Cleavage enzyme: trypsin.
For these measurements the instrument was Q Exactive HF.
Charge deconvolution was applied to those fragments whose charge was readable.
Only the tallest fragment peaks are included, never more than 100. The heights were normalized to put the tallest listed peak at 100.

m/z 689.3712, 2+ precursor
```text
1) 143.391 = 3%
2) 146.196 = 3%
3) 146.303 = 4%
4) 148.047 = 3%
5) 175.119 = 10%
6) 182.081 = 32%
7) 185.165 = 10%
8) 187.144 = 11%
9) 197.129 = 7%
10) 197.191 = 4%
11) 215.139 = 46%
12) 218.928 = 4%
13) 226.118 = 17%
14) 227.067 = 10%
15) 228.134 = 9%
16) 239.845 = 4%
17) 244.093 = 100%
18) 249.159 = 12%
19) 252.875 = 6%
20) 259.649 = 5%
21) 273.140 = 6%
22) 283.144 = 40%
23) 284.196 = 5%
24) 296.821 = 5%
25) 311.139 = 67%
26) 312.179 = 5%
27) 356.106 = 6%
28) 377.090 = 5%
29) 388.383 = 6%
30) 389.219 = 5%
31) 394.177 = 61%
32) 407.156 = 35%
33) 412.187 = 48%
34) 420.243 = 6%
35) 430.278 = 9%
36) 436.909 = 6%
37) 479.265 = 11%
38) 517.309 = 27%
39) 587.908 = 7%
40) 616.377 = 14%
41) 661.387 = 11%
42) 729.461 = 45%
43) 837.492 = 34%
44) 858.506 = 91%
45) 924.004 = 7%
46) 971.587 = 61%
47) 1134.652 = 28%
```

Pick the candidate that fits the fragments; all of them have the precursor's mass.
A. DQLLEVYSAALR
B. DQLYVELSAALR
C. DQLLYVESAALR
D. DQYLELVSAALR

Option D, DQYLELVSAALR. Ion types: b and y; matched: 5 for A, 6 for B, 5 for C and 10 for D.

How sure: 99%
Matched peaks:
y1	175.119
b2-NH3	227.067
b2	244.093
b3	407.156
y4	430.278
y5	517.309
y6	616.377
y7	729.461
y8	858.506
y9	971.587
y10	1134.652